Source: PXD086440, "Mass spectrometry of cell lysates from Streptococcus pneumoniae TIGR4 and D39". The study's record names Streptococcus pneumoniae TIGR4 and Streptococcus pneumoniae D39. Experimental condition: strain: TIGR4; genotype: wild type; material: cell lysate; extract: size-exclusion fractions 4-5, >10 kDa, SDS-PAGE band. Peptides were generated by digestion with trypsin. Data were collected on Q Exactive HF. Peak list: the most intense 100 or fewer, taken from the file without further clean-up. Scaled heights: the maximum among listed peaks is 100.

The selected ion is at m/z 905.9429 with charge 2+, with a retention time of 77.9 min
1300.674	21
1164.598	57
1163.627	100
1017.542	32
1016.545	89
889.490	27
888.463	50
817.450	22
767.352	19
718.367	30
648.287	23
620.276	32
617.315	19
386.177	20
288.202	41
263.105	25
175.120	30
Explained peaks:
y(1) +R	175.120
y(2) +L	288.202
y(5) +AEE	617.315
y(6) +T	718.367
y(7) +V	817.450
y(8) +A	888.463
y(9) +Q	1016.545
y(10) +F	1163.627
y(11) +H	1300.674
b(2) +FD	263.105
b(5) +FTH	648.287
y(9)+i	1017.542
First choice: FDFTHFQAVTAEELR
Chance of being right: 0.99
Modified residues: none
Elemental formula: C83H119N21O25
Error: +1.5 ppm
Organism: Streptococcus pneumoniae
Measured neutral mass: 1809.871 Da